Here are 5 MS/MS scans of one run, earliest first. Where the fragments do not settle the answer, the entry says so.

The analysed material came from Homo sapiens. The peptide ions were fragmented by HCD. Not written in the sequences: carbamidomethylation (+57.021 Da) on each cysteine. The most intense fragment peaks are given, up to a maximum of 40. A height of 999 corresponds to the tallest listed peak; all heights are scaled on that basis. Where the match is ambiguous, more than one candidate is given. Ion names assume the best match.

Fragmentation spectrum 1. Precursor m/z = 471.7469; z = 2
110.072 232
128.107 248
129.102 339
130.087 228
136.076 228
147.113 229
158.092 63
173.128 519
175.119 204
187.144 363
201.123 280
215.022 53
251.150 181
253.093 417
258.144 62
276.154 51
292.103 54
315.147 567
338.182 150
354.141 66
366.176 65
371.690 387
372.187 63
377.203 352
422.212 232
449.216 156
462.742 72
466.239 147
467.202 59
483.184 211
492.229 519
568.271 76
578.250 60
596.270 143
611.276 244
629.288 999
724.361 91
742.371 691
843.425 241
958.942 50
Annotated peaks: imm H 110.072, y1-H2O 129.102, y1-NH3 130.087, y1 147.113, a2 173.128, b2 201.123, int. IH 251.150, int. HD 253.093, y2-H2O 258.144, y2 276.154, y5²⁺ 315.147, int. HDT 354.141, int. IHD 366.176, y6²⁺ 371.690, y3 377.203, y7²⁺ 422.212, parent-H2O²⁺ 462.742, int. HDTE 483.184, y4 492.229, y5-H2O 611.276, y5 629.288, y6-H2O 724.361, y6 742.371, y7 843.425
Best match: VTIHDTEK (99%)

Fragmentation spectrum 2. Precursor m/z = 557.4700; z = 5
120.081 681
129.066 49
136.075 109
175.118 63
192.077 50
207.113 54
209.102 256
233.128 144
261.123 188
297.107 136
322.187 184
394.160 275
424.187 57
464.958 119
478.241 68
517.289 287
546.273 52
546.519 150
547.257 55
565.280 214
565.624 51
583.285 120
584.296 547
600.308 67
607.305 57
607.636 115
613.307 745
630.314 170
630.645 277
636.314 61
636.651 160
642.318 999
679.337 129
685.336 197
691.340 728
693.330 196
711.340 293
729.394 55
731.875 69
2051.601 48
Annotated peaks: imm F 120.081, y1 175.118, b2 209.102, b3 322.187, b5-H2O 478.241, y9²⁺ 517.289, b6 583.285, b7-H2O 693.330, b7 711.340, y6-NH3 729.394
Best match: AHLSSSQFSSGSQ[Deamidated]SSRDVTSSSRQIR (70%); or AHLSSSQFSSGSQSSRDVTSSSRQIR isolated at M+1 (15%)

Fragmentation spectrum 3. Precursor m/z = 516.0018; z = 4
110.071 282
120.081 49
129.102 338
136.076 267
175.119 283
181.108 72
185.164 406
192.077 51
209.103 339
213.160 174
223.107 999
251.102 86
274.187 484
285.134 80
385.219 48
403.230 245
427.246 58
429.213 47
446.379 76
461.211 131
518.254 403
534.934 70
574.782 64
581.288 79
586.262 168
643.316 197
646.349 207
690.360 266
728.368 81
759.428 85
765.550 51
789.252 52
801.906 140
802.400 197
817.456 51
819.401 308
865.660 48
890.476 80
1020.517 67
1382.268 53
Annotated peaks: imm H 110.071, imm F 120.081, imm Y 136.076, y1 175.119, int. AH-CO 181.108, int. AH 209.103, a2 223.107, b2 251.102, y2 274.187, int. HF 285.134, y3-H2O 385.219, y3 403.230, y10³⁺ 429.213, y4 518.254, y13³⁺ 534.934, y9²⁺ 574.782, b10²⁺ 586.262, y10²⁺ 643.316, y5 646.349, y12²⁺ 728.368, y6 759.428, y13²⁺ 801.906, y13²⁺ iso1 802.400, y7 890.476
Best match: SYAHFGIHEEMLKDEVR (99%)

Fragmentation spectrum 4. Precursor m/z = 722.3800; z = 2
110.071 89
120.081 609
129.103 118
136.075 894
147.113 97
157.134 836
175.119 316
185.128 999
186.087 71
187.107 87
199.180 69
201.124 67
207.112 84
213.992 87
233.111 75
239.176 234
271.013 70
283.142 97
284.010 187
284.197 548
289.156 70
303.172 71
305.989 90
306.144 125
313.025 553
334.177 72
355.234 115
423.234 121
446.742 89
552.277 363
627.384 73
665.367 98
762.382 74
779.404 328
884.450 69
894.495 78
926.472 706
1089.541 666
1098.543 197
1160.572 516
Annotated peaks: imm F 120.081, imm Y 136.075, a2 157.134, y1 175.119, b2 185.128, b3 284.197, int. VAY 334.177, b4 355.234, y3 423.234, y4 552.277, b6 665.367, b7-NH3 762.382, b7 779.404, y7 926.472, y8 1089.541, y9 1160.572
Best match: ALVAYFNIEFTR (90%)

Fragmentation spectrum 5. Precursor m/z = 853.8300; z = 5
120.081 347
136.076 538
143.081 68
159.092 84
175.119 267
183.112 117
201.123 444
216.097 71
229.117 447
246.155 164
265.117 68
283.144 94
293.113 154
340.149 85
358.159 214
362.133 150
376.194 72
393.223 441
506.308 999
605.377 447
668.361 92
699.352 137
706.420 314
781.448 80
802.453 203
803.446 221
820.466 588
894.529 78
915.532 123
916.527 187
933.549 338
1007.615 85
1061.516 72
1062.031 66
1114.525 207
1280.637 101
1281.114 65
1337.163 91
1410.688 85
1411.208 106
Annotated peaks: imm F 120.081, imm Y 136.076, imm W 159.092, y1 175.119, int. IS-H2O 183.112, int. IS 201.123, int. NT 216.097, int. EV 229.117, y2 246.155, int. YE-CO 265.117, int. YE 293.113, int. EVE-H2O 340.149, int. EVE 358.159, y3-NH3 376.194, y3 393.223, y4 506.308, y5 605.377, int. PVEKVD 668.361, y6 706.420, y7-H2O 802.453, y7-NH3 803.446, y7 820.466, y8-H2O 915.532, y8-NH3 916.527, y8 933.549
Best match: [Acetyl]-EEVELPVEKVDIIISEWMGYCLFYESMLNTVIFAR (40%); or EEVELPVEK[Acetyl]VDIIISEWMGYCLFYESMLNTVIFAR (20%)
Too few site-determining ions to place the modification firmly.